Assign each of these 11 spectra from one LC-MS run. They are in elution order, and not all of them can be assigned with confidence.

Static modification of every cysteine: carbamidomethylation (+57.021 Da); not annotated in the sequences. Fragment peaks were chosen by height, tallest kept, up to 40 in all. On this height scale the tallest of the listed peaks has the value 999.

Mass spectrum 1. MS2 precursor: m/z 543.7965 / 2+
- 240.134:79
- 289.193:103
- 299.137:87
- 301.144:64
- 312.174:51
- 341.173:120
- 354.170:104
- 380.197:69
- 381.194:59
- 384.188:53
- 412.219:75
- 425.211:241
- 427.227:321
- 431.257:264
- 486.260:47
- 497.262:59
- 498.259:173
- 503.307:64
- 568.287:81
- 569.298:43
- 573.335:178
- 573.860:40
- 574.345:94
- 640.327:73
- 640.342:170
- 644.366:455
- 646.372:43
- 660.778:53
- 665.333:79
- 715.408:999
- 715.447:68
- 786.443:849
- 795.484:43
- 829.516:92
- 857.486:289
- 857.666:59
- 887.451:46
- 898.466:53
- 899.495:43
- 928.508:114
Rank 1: AASAAQRELVA 99%
Backbone bonds with an ion: 5 of 10
Protein's organism: Homo sapiens
Assigned peaks: 715.408 -> y6 | 786.443 -> y7 | 857.486 -> y8 | 431.257 -> y4 | 354.170 -> b5-18 | 384.188 -> b8-18^2 | 898.466 -> b9

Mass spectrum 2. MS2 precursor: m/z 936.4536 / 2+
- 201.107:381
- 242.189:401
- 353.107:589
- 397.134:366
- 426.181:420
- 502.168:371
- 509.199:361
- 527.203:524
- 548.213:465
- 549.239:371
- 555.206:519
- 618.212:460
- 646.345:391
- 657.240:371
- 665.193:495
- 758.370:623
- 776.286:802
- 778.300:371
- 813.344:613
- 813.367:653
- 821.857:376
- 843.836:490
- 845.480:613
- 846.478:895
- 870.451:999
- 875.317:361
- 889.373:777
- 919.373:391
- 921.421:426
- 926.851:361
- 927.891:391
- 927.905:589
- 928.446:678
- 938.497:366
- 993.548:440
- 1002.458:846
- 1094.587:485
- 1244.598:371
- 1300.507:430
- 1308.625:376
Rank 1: KLEEEQIILEDQN[-17.0265]CK 20% / KLEEEQIILEDQ[-17.0265]NCK 10% / something else 70%
The site of the modification is ambiguous.
Assigned peaks for the leading candidate: 870.451 -> b7 | 1002.458 -> y8 | 776.286 -> y6 | 889.373 -> y7 | 242.189 -> b2

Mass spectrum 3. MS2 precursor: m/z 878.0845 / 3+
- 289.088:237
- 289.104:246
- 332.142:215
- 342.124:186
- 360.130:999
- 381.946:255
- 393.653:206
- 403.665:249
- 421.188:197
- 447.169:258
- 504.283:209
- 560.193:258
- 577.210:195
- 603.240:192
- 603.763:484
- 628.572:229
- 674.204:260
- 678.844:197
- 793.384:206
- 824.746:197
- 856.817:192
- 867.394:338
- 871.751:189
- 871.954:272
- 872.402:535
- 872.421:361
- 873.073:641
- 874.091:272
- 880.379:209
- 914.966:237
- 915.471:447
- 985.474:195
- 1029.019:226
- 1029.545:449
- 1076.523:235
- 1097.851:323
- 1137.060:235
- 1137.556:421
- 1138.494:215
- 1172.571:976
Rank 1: CQASESIGNELAWYQQKP[+15.9949]GQPPK 20% / CQASESIGNELAW[+15.9949]YQQKPGQPPK 15% / something else 65%
The site of the modification is ambiguous.
Assigned peaks for the leading candidate: 360.130 -> b3 | 1172.571 -> y21^2 | 872.402 -> p-17^3 | 1137.556 -> y20^2+i | 447.169 -> b4 | 1137.060 -> y20^2 | 1029.019 -> y18^2 | 332.142 -> a3 | 342.124 -> b3-18

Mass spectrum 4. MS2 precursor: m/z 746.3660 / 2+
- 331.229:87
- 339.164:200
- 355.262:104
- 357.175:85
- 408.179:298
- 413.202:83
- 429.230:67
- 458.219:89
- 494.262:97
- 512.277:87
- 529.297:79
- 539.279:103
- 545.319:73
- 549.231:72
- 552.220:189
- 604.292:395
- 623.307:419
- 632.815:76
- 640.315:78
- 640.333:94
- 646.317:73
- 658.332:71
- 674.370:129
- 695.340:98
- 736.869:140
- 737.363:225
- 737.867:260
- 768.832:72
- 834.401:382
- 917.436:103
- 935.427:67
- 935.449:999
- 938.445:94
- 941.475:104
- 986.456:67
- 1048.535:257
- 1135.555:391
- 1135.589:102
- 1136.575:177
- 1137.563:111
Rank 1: Q[+0.9840]VQSLTCEVDALK 95%
Backbone bonds with an ion: 7 of 12
Protein's organism: Homo sapiens
Assigned peaks: 935.449 -> y8 | 623.307 -> y11-18^2 | 1135.555 -> y10 | 834.401 -> y7 | 737.867 -> p-17^2 | 1048.535 -> y9 | 737.363 -> p-18^2 | 339.164 -> b3-18 | 674.370 -> y6 | 539.279 -> b5-18 | 917.436 -> y8-18 | 640.333 -> b6-18 | 331.229 -> y3 | 357.175 -> b3 | 545.319 -> y5 | 658.332 -> b6 | 429.230 -> y4-17

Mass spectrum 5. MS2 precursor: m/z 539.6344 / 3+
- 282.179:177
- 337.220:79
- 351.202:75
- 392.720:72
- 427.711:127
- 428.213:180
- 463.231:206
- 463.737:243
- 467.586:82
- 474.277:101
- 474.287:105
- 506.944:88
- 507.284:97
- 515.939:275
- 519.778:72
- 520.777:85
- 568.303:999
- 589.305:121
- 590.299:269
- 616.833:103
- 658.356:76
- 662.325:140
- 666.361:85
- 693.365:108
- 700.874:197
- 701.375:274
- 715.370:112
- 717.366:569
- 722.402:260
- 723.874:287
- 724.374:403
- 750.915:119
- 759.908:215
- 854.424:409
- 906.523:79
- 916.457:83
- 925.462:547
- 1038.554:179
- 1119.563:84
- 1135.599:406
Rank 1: not identified

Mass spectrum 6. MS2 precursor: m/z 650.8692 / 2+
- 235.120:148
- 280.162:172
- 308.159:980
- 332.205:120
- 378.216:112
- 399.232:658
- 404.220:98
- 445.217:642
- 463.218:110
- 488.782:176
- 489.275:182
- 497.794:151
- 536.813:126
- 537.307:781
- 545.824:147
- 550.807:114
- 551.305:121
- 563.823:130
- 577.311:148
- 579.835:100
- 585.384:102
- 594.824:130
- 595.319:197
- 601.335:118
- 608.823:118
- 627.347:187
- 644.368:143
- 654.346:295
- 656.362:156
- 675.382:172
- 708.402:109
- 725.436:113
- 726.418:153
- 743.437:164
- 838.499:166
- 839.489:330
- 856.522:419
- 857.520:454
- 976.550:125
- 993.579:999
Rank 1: LD[-18.0106]PHLVLDQLR 85% / something else 15%
Backbone bonds with an ion: 5 of 10
Assigned peaks: 993.579 -> y8 | 308.159 -> b3 | 537.307 -> y9-17^2 | 399.232 -> y3-17 | 445.217 -> b4 | 857.520 -> y7+i | 856.522 -> y7 | 839.489 -> y7-17 | 627.347 -> y5-17 | 488.782 -> y8-17^2 | 280.162 -> a3 | 675.382 -> internal PHLVLD | 743.437 -> y6 | 726.418 -> y6-17 | 235.120 -> internal PH | 545.824 -> y9^2 | 644.368 -> y5 | 536.813 -> y9-18^2 | 976.550 -> y8-17

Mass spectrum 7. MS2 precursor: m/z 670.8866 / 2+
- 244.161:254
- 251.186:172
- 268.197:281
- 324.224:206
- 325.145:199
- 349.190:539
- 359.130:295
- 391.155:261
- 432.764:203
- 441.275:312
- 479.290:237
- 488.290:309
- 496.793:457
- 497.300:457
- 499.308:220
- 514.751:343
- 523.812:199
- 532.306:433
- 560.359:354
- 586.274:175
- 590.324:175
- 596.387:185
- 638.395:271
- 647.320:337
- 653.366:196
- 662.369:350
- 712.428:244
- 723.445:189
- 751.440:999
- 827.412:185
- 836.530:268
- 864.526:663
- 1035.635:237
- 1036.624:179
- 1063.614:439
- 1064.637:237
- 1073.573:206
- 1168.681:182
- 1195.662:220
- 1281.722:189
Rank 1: unidentified

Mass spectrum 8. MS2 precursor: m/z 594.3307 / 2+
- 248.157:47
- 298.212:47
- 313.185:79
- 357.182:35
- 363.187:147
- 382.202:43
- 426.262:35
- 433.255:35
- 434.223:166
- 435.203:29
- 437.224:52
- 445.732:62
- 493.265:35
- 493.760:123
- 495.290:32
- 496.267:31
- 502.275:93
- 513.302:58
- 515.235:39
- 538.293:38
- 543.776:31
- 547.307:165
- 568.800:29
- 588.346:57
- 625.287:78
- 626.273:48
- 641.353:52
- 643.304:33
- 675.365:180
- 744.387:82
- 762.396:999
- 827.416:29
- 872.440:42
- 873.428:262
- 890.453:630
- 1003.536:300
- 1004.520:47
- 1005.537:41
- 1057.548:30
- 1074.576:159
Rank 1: LALQSQLADTK 99%
Backbone bonds with an ion: 9 of 10
Protein's organism: Homo sapiens
Assigned peaks: 762.396 -> y7 | 890.453 -> y8 | 1003.536 -> y9 | 873.428 -> y8-17 | 675.365 -> y6 | 434.223 -> y4 | 547.307 -> y5 | 1074.576 -> y10 | 363.187 -> y3 | 493.760 -> y9-17^2 | 502.275 -> y9^2 | 744.387 -> y7-18 | 313.185 -> internal ALQ | 445.732 -> y8^2 | 513.302 -> b5 | 641.353 -> b6 | 437.224 -> y8-17^2 | 298.212 -> b3 | 248.157 -> y2 | 872.440 -> y8-18 | 493.265 -> y9-18^2 | 495.290 -> b5-18 | 1057.548 -> y10-17

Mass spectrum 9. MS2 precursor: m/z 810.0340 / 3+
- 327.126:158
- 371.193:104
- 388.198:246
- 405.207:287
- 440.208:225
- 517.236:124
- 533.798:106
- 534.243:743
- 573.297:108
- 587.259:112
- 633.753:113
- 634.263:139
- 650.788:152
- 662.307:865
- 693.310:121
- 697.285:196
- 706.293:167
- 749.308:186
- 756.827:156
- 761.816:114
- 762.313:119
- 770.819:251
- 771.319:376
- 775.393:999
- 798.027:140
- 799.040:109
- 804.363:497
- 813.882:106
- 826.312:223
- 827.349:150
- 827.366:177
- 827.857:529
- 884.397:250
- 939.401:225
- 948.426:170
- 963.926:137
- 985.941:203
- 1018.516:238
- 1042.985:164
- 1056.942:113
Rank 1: DAASLESQLQDTQELLQEETR + an aluminium ion in place of three protons (+23.958 Da) (site open) 40% / something else 60%
Assigned peaks: 775.393 -> y6 | 662.307 -> y5 | 534.243 -> y4 | 804.363 -> p-17^3 | 405.207 -> y3 | 388.198 -> y6^2 | 440.208 -> b5-18 | 939.401 -> b9 | 826.312 -> b8 | 985.941 -> y16^2 | 327.126 -> b4-18 | 573.297 -> y9^2 | 371.193 -> internal QEL

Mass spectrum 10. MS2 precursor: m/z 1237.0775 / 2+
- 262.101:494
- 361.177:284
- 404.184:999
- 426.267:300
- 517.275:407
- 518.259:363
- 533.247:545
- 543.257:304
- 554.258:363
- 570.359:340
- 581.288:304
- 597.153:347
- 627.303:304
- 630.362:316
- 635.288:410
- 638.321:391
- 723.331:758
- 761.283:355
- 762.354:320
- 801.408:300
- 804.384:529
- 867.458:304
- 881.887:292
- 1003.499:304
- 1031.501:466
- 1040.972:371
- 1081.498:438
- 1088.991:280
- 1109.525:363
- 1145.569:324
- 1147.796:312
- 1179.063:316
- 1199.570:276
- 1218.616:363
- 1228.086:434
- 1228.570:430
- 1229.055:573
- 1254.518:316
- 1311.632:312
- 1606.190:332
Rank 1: YFPDVTVTWEVDGTTQTTGIEN 60% / something else 40%
Assigned peaks: 723.331 -> b6 | 533.247 -> y5 | 804.384 -> b7-18 | 262.101 -> y2 | 1228.570 -> p-17^2 | 1109.525 -> b9 | 762.354 -> y7

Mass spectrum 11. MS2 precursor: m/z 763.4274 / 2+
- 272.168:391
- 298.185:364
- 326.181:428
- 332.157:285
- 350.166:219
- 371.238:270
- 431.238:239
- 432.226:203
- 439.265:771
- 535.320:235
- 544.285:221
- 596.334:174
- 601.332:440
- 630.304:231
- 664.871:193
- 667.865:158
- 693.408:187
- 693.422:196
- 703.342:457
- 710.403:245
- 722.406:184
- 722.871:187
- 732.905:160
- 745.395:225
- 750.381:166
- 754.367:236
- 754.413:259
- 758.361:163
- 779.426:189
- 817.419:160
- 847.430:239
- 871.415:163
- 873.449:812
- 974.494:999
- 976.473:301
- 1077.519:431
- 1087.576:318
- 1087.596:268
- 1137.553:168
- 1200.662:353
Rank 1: [+26.0157]-WLLLTGISAQQNR 35% / something else 65%
Assigned peaks: 974.494 -> y9 | 873.449 -> y8 | 439.265 -> b3 | 703.342 -> y6 | 326.181 -> b2 | 298.185 -> a2 | 1200.662 -> y11 | 1087.576 -> y10 | 754.413 -> p-18^2 | 544.285 -> y10^2

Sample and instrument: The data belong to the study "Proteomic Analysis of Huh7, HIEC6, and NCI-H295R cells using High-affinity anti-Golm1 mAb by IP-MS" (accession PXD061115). The sample under study is from Homo sapiens. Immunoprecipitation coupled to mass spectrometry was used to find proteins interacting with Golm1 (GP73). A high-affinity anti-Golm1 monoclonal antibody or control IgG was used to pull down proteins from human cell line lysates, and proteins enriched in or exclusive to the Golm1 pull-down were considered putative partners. Proteolysis: trypsin. The peptides were measured on Bruker Daltonics timsTOF series.